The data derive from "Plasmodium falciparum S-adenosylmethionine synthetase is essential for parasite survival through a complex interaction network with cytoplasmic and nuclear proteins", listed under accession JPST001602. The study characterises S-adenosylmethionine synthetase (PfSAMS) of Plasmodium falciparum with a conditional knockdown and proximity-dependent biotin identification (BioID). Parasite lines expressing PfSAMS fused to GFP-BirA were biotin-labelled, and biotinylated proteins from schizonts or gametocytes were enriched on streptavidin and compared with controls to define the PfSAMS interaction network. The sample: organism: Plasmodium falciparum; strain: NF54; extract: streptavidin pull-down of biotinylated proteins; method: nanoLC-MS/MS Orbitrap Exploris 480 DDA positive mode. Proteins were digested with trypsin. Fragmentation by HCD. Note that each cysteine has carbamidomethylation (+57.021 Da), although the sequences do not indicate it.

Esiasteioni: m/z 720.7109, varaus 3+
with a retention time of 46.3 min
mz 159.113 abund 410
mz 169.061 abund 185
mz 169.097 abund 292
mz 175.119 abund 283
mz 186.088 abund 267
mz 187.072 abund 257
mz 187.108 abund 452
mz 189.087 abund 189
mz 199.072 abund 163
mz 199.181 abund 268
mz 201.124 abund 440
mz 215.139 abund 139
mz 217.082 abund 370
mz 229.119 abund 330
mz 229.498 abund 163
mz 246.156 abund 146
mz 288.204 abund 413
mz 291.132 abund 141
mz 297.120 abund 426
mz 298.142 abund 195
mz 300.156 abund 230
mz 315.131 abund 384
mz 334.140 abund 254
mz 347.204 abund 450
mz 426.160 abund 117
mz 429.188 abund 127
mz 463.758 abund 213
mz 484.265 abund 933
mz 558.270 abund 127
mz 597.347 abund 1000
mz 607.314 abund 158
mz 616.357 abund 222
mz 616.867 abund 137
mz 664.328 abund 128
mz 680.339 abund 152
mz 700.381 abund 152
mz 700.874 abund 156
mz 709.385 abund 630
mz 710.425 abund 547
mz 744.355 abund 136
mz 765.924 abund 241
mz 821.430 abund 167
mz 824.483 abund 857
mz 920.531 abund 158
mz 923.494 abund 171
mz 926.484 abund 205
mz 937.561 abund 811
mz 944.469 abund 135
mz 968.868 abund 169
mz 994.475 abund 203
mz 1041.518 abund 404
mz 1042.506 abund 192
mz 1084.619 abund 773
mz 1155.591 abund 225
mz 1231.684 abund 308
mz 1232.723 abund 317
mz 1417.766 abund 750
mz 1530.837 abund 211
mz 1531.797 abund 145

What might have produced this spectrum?
- VSEGQEIGEFFLNIIHTAR | secure, 99%

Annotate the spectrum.
159.113 a2 | 169.061 EG-H2O internal | 169.097 b2-H2O | 175.119 y1 | 186.088 GQ internal | 187.072 EG internal | 187.108 b2 | 189.087 SE-CO internal | 199.072 SE-H2O internal | 217.082 SE internal | 246.156 y2 | 297.120 EGQ-H2O internal | 298.142 b3-H2O | 300.156 EIG internal | 315.131 EGQ internal | 334.140 GEF internal | 347.204 y3 | 484.265 y4 | 597.347 y5 | 616.357 y10²⁺ | 700.381 y12-H2O²⁺ | 700.874 y12-NH3²⁺ | 709.385 y12²⁺ | 710.425 y6 | 765.924 y13²⁺ | 821.430 y14-H2O²⁺ | 824.483 y7 | 920.531 y8-NH3 | 937.561 y8 | 1084.619 y9 | 1231.684 y10 | 1417.766 y12 | 1530.837 y13

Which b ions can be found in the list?
b2.